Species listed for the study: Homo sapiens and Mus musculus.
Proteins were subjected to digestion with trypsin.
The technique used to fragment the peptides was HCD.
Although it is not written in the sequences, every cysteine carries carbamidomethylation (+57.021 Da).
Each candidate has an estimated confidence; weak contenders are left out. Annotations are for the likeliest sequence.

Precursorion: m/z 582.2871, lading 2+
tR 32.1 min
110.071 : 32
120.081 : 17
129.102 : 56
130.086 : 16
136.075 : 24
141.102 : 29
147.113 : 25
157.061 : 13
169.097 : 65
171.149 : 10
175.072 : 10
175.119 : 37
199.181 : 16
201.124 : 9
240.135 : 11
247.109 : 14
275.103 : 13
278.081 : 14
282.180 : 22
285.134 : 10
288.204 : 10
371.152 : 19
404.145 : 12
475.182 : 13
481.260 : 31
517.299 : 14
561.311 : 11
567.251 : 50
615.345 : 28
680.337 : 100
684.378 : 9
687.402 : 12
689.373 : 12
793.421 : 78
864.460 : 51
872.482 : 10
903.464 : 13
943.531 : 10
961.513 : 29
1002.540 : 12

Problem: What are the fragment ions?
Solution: 175.119 = y1, 567.251 = y4, 680.337 = y5, 793.421 = y6, 864.460 = y7, 961.513 = y8, 481.260 = y8^2+, 371.152 = b4, 175.072 = a2, 141.102 = int PA-28, 169.097 = int PA, 282.180 = int PAI, 136.075 = immonium Y

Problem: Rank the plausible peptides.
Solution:
#1 SDPAILYNDR: 99%

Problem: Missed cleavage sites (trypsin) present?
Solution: Missed cleavages: none.

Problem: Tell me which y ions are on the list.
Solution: y1, y4, y5, y6, y7 and y8.

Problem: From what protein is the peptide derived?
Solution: Dual specificity calcium/calmodulin-dependent 3',5'-cyclic nucleotide phosphodiesterase 1C (PDE1C, Q14123, Homo sapiens), residues 285 to 294 (other genes whose proteins hold it: 1).